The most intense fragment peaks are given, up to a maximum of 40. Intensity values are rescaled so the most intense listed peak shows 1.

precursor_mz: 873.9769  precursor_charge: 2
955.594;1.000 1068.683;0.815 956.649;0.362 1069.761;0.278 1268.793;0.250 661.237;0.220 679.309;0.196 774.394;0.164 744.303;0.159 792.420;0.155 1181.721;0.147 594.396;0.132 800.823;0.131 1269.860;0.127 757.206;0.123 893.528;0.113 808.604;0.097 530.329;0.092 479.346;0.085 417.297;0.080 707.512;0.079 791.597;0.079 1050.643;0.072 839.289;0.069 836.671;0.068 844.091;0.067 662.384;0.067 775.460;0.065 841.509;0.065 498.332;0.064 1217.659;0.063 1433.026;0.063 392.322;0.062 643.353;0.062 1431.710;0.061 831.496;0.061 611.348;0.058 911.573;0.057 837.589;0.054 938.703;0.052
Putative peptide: SPMYSIITPNILRLE (confidence 0.90)
Chemical formula: C79H131N19O23S | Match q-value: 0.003 | From protein: Complement C3 (C3, P01024) | Protein's organism: Homo sapiens
Annotated peaks:
530.329 y4
594.396 PNILR internal
679.309 b6
774.394 b7-H2O
792.420 b7
955.594 y8
1050.643 y9-H2O
1068.683 y9
1181.721 y10
1217.659 b11
1268.793 y11

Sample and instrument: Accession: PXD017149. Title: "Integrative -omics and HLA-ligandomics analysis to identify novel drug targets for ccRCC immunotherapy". Organism of origin: Homo sapiens. The peptides went into the measurement without being digested by a protease. The fragmentation method was CID, and the measurements were made on LTQ Orbitrap.